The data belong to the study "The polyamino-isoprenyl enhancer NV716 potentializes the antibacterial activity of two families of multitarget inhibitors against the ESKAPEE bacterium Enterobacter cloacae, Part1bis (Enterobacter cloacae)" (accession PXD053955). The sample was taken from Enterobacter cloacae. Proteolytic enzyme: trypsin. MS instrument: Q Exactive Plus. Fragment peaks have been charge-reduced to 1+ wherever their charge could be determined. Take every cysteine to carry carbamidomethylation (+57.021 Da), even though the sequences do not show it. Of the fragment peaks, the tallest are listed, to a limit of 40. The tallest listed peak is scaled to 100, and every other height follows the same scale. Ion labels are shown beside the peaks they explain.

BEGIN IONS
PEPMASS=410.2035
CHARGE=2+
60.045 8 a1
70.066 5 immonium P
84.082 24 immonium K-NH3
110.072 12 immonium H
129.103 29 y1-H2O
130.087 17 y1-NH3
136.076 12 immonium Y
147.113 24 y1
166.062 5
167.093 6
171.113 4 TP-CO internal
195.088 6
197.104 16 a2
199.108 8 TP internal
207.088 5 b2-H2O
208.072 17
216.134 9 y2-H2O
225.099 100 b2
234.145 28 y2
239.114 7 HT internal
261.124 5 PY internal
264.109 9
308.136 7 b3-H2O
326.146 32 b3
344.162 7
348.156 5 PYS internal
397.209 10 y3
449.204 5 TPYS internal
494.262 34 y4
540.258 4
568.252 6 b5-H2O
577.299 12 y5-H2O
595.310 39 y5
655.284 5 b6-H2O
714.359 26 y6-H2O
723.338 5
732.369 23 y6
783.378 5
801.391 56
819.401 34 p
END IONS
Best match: SHTPYSK
Match probability: 99%
Other contenders: nothing close
Modified residues: none
Molecular formula: C36H54N10O12
Calculated mass: 818.3923 Da
Precursor mass error: +0.2 ppm
Matched intensity: 82%
Bonds covered: 6 of 6
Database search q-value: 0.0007
Protein match: Cytidine deaminase (cdd, A0AA42QXZ8)
Organism: Enterobacter cloacae
Observed mass: 818.392 Da